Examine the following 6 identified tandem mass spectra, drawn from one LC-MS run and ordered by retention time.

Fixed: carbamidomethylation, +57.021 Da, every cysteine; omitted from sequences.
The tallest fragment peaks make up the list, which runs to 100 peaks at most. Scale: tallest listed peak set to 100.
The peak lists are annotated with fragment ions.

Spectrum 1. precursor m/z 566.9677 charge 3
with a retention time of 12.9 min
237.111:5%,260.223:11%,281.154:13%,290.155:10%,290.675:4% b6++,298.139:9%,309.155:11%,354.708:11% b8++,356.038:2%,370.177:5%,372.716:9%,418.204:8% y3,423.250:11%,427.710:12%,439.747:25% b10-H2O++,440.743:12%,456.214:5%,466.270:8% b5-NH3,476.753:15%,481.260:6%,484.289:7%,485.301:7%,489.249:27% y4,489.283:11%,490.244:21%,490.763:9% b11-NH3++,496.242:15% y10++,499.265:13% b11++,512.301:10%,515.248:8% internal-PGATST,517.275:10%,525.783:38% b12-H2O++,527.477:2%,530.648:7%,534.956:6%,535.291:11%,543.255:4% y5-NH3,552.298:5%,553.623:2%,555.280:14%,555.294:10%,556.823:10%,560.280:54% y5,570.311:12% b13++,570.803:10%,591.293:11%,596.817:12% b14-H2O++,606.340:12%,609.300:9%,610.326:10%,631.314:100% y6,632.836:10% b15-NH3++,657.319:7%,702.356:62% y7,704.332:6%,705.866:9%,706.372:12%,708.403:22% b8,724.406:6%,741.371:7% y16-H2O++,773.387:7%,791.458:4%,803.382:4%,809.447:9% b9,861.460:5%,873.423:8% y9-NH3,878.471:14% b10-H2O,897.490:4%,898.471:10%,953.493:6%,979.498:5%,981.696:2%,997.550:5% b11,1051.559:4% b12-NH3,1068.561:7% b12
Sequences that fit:
#1 KASPVPGATSTAAAAQDR [0.90]
Modifications: none | Share of listed intensity explained: 55% | Bonds covered: 8 of 17 | Order not shown by the fragments: K1-P6, G7-A8, S10-T11, Q16-R18

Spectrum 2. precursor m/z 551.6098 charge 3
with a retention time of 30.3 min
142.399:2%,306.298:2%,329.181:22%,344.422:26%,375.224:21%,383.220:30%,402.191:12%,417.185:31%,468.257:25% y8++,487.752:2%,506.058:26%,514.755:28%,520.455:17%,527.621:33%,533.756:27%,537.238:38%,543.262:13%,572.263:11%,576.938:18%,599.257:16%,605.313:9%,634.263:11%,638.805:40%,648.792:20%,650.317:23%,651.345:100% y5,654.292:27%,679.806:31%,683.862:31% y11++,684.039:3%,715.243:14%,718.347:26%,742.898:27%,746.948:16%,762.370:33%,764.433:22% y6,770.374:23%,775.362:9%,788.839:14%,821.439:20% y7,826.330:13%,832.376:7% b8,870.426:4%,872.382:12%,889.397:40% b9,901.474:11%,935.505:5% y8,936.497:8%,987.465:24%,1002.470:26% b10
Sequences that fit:
#1 GGGDRQFNGLVDVYR [0.90]
Modifications: none | Share of listed intensity explained: 26% | Bonds covered: 5 of 14 | Order not shown by the fragments: G1-D4, R5-F7, V11-R15

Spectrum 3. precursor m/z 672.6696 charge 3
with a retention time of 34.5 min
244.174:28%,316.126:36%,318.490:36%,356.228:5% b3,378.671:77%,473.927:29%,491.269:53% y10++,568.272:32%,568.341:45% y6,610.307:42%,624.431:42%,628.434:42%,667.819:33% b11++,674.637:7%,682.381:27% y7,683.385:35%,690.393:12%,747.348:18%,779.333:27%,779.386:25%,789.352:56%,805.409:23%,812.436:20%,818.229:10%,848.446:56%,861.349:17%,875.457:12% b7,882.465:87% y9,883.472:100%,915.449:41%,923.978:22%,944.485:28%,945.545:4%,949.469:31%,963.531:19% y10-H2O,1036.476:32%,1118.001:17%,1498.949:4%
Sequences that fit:
#1 KVQWFDACVAENPAVGPK [0.90]
Modifications: only the fixed ones | Share of listed intensity explained: 23% | Bonds covered: 6 of 17 | Order not shown by the fragments: K1-Q3, W4-A7, A10-E11, P13-K18

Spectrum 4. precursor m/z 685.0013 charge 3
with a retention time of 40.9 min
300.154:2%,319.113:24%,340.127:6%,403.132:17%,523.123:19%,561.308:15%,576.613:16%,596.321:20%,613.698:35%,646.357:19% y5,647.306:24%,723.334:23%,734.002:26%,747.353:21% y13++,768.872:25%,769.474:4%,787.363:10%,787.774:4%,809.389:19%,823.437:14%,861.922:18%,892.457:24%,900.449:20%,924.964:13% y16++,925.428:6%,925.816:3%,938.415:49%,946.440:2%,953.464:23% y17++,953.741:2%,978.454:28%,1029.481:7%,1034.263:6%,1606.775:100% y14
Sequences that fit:
#1 FGEILSCAEGLTEDDLRK [0.90]
Modifications: only the fixed ones | Share of listed intensity explained: 27% | Bonds covered: 5 of 17 | Order not shown by the fragments: E3-I4, S6-E13, D14-K18

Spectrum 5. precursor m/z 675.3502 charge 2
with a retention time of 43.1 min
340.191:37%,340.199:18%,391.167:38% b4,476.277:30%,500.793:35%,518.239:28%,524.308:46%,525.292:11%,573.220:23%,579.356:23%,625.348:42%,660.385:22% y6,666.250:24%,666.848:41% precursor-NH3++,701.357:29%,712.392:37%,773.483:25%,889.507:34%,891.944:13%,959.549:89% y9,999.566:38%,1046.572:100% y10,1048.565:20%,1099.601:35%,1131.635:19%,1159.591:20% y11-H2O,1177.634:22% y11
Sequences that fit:
#1 ATMSAEVLDALTK [0.90]
Modifications: none | Share of listed intensity explained: 37% | Bonds covered: 4 of 12 | Order not shown by the fragments: A1-T2, A5-V7, L8-K13

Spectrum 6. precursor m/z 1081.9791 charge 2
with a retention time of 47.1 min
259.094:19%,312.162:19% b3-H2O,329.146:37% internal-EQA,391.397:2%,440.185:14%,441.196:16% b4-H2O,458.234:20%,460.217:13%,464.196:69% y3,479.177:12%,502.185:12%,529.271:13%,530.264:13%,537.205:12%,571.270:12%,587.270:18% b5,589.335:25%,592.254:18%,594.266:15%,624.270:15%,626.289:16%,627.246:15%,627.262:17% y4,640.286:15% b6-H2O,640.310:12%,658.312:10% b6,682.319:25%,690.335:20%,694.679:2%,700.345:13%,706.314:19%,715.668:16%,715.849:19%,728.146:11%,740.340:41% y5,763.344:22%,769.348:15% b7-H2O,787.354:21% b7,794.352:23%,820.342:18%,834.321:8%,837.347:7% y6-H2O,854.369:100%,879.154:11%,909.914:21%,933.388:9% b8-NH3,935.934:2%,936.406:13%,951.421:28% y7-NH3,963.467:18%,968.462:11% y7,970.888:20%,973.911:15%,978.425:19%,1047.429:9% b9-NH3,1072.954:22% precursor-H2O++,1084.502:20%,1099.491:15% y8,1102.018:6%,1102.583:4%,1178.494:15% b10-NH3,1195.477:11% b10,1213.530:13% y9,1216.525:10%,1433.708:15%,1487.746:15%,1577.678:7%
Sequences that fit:
#1 ESLEQAEYNMLDLYCER [0.99]
Modifications: only the fixed ones | Share of listed intensity explained: 36% | Bonds covered: 9 of 16 | Order not shown by the fragments: E1-Q5, L11-D12, C15-R17

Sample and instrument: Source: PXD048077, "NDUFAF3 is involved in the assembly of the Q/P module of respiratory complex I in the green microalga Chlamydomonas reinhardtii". The analysed material came from Chlamydomonas reinhardtii. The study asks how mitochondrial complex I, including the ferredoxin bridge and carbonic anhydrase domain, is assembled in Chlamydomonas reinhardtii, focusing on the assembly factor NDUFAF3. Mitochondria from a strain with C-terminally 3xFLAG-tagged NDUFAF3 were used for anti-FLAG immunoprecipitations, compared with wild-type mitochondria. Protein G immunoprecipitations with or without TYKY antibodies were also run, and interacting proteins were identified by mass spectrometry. Sample conditions: material: purified mitochondria; extract: immunoprecipitation eluate. Enzyme used for proteolysis: trypsin. Acquisition was done on Q Exactive.